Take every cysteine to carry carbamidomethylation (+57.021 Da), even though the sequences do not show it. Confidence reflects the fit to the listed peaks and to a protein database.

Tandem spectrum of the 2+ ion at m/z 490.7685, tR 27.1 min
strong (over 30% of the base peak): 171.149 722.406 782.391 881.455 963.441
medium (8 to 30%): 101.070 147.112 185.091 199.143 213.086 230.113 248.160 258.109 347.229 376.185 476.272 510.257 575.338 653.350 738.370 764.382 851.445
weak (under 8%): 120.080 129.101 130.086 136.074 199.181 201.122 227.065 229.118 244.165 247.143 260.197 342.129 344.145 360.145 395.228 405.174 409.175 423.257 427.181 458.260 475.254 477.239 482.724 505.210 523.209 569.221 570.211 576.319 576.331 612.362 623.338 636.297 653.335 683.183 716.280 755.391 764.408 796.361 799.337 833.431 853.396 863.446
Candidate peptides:
- VVETEYLK (prob. 0.99)
Elemental formula: C45H73N9O15
Theoretical neutral mass: 979.5226 Da
Precursor error: -0.2 ppm
Share of listed intensity explained: 38%
Protein's organism: Drosophila melanogaster
Precursor neutral mass: 979.522 Da
Residues the ladder does not order: T4-E5
Peak identities: {"129.10": "y(1)-H2O", "130.09": "y(1)-NH3", "136.07": "imm(Y)", "147.11": "y(1)", "171.15": "a(2)", "199.14": "b(2)", "260.20": "y(2)", "423.26": "y(3)", "653.35": "y(5)", "764.38": "y(6)-H2O", "782.39": "y(6)", "863.45": "y(7)-H2O", "881.46": "y(7)"}
Probable co-eluting peptide: QDDIDFTK, 2+, precursor 491.23. Ions: y(2) 248.16, y(3) 395.23, y(4) 510.26, y(5) 623.34, y(7) 853.40

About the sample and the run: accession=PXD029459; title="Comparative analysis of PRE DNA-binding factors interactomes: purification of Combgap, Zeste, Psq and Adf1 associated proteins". The sample is from Drosophila melanogaster. Enzyme used for proteolysis: trypsin. The mass spectrometer used for acquisition was Orbitrap Fusion Lumos.